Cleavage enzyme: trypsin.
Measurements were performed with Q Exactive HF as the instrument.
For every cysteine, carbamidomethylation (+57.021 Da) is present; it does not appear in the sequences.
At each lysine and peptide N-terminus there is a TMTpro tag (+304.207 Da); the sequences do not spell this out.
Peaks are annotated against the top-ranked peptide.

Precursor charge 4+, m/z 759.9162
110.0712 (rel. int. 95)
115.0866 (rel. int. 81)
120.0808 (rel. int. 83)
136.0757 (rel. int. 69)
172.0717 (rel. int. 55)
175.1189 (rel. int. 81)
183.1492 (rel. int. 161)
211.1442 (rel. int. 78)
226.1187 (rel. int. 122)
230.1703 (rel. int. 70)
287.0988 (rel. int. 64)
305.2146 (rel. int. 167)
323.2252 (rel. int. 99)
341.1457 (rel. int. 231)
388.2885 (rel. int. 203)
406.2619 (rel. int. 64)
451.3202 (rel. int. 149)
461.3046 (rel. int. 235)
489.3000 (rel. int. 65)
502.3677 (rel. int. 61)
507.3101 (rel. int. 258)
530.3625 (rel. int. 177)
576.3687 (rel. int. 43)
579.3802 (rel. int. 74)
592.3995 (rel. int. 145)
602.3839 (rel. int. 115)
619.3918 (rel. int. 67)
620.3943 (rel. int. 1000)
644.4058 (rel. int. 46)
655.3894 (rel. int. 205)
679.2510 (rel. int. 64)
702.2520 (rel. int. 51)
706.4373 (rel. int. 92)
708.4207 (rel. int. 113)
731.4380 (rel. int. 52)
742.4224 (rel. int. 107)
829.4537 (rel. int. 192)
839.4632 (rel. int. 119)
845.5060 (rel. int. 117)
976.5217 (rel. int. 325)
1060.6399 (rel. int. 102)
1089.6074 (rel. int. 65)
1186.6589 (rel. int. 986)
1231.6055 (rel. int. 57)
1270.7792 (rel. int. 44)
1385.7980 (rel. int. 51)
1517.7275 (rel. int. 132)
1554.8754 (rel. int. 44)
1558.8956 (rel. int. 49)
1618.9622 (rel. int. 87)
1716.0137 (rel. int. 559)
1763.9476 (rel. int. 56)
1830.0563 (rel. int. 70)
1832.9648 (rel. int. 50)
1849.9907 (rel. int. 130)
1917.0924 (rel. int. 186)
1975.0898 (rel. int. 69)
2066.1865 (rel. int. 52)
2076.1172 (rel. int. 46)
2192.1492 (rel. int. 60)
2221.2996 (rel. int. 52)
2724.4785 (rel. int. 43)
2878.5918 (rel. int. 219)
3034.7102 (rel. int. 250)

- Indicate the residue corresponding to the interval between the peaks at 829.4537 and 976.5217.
  The spacing of 147.0680 matches phenylalanine (F), whose residue mass is 147.0684.

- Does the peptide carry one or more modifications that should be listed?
  None.

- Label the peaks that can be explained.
  - 175.1189: y1 +R
- 655.3894: y6
- 742.4224: y7 +S
- 829.4537: y8 +S
- 976.5217: y9 +F
- 1089.6074: y10 +I
- 1186.6589: y11 +P
- 1618.9622: y12 +K
- 1716.0137: y13 +P
- 1830.0563: y14 +N
- 1917.0924: y15 +S
- 2192.1492: y17 +DC
- 406.2619: b1 +T
- 507.3101: b2 +T
- 620.3943: b3 +L
- 845.5060: b5 +PQ
- 489.3000: b2-H2O
- 602.3839: b3-H2O
- 592.3995: a3
- 172.0717: internal NG
- 183.1492: internal LP-CO
- 211.1442: internal LP
- 226.1187: internal PQ
- 341.1457: internal PQD
- 502.3677: internal PK-CO
- 530.3625: internal PK
- 644.4058: internal NPK
- 702.2520: internal PQDCSN
- 731.4380: internal SNPK
- 120.0808: immonium F
- 305.2146: cleaved tag

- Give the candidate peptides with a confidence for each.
  - TTLPQDCSNPKPIFSSPINGVR 0.99